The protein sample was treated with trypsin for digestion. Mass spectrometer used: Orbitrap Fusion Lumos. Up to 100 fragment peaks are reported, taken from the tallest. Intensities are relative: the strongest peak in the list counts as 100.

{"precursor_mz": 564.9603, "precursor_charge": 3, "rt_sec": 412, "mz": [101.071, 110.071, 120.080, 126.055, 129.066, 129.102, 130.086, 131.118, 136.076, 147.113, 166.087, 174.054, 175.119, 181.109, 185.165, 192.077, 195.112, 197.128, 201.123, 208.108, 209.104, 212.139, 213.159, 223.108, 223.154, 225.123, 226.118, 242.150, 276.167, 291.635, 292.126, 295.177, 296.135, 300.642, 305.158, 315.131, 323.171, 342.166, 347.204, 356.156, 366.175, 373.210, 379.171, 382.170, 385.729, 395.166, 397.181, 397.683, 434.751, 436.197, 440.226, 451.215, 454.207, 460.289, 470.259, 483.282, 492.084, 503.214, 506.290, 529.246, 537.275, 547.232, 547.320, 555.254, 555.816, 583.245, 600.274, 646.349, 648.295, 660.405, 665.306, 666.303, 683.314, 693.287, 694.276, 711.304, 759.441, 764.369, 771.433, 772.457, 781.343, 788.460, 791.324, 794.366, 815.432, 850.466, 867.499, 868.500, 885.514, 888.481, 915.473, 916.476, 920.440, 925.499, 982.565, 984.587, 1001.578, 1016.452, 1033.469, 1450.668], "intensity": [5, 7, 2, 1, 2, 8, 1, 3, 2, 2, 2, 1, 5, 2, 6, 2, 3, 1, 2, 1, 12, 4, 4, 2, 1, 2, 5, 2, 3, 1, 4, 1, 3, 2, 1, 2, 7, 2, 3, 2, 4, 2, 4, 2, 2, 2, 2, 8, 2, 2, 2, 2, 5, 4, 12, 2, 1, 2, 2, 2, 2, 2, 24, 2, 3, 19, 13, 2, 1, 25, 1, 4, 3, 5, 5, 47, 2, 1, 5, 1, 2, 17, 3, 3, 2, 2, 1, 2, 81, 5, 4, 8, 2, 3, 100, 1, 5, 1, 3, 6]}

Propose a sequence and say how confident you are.
AHSTGEQPPQLSLATR
Reliability: confident, 99%

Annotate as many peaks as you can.
175.119 (y_1 +R), 276.167 (y_2 +T), 347.204 (y_3 +A), 460.289 (y_4 +L), 547.320 (y_5 +S), 660.405 (y_6 +L), 788.460 (y_7 +Q), 885.514 (y_8 +P), 982.565 (y_9 +P), 555.816 (y_10^2 +Q), 209.104 (b_2 +AH), 296.135 (b_3 +S), 397.181 (b_4 +T), 454.207 (b_5 +G), 583.245 (b_6 +E), 292.126 (b_6^2), 711.304 (b_7 +Q), 356.156 (b_7^2), 1033.469 (b_10 +PPQ), 771.433 (y_7-NH3), 385.729 (y_7-H2O^2), 867.499 (y_8-H2O), 434.751 (y_8-NH3^2), 379.171 (b_4-H2O), 436.197 (b_5-H2O), 693.287 (b_7-H2O), 694.276 (b_7-NH3), 791.324 (b_8-NH3), 181.109 (a_2), 555.254 (a_6), 683.314 (a_7), 195.112 (PP internal), 201.123 (LS internal), 226.118 (QP internal), 242.150 (QL internal), 315.131 (GEQ internal), 323.171 (QPP internal), 373.210 (SLAT internal), 101.071 (Imm-Q), 110.071 (Imm-H), 868.500 (y_8-H2O M+1)

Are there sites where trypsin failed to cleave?
No, none.

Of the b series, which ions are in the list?
b2, b3, b4, b5, b6, b7 and b10.